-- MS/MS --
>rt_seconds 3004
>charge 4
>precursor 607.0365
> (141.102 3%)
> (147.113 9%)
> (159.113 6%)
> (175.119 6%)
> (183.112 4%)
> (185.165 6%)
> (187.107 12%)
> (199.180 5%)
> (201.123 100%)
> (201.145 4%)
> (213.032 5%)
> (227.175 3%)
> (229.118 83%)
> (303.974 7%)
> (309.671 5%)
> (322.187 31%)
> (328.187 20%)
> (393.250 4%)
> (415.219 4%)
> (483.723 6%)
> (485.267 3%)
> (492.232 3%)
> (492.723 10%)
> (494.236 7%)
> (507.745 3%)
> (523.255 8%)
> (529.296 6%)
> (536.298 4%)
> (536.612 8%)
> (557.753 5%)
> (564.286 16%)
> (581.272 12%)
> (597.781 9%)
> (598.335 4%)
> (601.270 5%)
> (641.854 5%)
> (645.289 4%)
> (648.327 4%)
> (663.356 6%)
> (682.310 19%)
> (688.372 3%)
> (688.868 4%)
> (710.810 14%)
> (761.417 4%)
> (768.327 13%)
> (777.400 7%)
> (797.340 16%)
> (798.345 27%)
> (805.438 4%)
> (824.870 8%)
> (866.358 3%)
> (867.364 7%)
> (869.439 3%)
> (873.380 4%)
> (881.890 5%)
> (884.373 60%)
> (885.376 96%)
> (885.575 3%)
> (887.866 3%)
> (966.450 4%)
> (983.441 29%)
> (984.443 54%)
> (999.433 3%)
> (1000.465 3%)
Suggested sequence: LAHGGQVNLDMEDHRDEDFVK (0.99)
Modified residues: none
Molecular formula: C102H157N31O36S
Precursor error: +1.7 ppm
Backbone bonds with an ion: 10 of 20
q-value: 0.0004
Protein's organism: Bos taurus
Order not fixed by the main ion series: L1-H3, G4-Q6, E12-D13, H14-D18, F19-V20
Fragment annotation: 147.113 is y_1, 393.250 is y_3, 523.255 is y_8^2, 645.289 is y_10^2, 710.810 is y_11^2, 768.327 is y_12^2, 824.870 is y_13^2, 881.890 is y_14^2, 322.187 is b_3, 564.286 is b_6, 663.356 is b_7, 777.400 is b_8, 873.380 is y_14-17^2, 682.310 is b_13-17^2

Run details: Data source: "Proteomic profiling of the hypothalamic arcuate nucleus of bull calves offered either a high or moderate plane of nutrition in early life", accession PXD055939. Taxonomy: Bos taurus. Tissue homogenised with beads, protein extracted and digested with the PreOmics iST kit; peptides in 3% acetonitrile/0.1% formic acid analysed by label-free nanoLC-MS/MS on an M-Class UPLC coupled to a Q Exactive HF-X; MaxQuant/Andromeda search. Conditions of this sample: material: hypothalamic arcuate nucleus. The digestion used trypsin. The experiment used HCD for fragmentation.